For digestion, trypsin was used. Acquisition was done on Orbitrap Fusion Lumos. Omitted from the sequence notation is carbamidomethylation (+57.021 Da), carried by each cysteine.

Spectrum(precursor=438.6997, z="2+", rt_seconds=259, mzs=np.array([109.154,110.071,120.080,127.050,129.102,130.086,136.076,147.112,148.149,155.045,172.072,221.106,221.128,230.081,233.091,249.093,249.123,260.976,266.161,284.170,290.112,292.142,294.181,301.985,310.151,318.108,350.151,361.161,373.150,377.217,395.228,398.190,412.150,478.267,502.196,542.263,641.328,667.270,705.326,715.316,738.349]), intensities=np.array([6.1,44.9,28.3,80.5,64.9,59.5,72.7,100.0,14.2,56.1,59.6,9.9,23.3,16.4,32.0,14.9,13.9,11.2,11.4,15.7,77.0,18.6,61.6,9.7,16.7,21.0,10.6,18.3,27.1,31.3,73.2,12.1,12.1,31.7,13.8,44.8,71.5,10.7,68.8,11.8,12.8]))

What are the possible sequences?
GNYM(ox)TFK, almost certain

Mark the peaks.
m/z 120.080: imm(F)
m/z 129.102: y(1)-18
m/z 130.086: y(1)-17
m/z 136.076: imm(Y)
m/z 147.112: y(1)
m/z 155.045: b(2)-17
m/z 172.072: b(2)
m/z 221.128: int. TF-28
m/z 249.123: int. TF
m/z 294.181: y(2)
m/z 318.108: b(3)-17
m/z 377.217: y(3)-18
m/z 395.228: y(3)
m/z 412.150: int. YM(ox)T
m/z 478.267: y(4)-64
m/z 542.263: y(4)
m/z 641.328: y(5)-64
m/z 705.326: y(5)

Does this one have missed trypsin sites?
There are none.